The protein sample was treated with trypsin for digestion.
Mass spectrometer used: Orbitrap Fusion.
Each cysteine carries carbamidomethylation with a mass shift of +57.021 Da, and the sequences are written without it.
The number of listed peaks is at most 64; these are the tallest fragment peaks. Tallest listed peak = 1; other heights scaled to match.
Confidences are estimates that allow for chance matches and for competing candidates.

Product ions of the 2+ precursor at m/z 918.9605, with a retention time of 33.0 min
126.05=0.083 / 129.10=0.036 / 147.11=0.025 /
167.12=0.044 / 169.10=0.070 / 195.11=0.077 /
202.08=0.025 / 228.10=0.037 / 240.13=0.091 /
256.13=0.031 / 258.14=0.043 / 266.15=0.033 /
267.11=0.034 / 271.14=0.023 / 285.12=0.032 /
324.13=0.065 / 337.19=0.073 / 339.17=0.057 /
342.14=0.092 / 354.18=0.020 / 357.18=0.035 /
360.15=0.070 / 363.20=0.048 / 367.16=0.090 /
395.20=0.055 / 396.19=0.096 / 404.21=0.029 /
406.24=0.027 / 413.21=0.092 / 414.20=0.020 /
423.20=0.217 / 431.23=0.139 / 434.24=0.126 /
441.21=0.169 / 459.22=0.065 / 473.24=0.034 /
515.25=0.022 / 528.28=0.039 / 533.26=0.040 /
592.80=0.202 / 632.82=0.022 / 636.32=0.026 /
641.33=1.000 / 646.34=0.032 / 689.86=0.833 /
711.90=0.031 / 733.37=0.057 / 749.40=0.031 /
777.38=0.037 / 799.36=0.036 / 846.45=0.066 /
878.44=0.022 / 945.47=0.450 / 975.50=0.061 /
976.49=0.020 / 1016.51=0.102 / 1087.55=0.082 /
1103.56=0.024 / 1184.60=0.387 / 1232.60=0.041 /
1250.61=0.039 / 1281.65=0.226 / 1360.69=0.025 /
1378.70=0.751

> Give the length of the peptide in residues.
19 amino acid residues.

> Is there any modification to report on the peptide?
No, there is none to report.

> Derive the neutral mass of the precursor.
1835.906 Da; that is (m/z − 1.00728) times 2.

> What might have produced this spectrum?
1) GGSTGVPPPAAPAMIEQEK	0.99

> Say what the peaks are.
* 129.10 = y1-H2O
* 147.11 = y1
* 167.12 = internal PP-CO
* 169.10 = internal PA
* 195.11 = internal PP
* 202.08 = b3
* 240.13 = internal PAA
* 258.14 = y2-H2O
* 266.15 = internal PPA
* 285.12 = b4-H2O
* 337.19 = internal PPAA
* 342.14 = b5-H2O
* 360.15 = b5
* 363.20 = internal PPPA
* 404.21 = y3
* 431.23 = a6
* 434.24 = internal PPPAA
* 441.21 = b6-H2O
* 459.22 = b6
* 515.25 = y4-H2O
* 533.26 = y4
* 592.80 = y11^2+
* 632.82 = y12-NH3^2+
* 641.33 = y12^2+
* 646.34 = y5
* 689.86 = y13^2+
* 777.38 = y6
* 945.47 = y8
* 1016.51 = y9
* 1087.55 = y10
* 1184.60 = y11
* 1281.65 = y12
* 1360.69 = y13-H2O
* 1378.70 = y13

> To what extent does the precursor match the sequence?
Error -1.3 ppm vs. calculated m/z 918.9617.

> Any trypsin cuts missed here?
Count: 0.

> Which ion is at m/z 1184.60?
The m/z 1184.60 peak is y11, meaning the last 11 residues (PAAPAMIEQEK), charge 1+.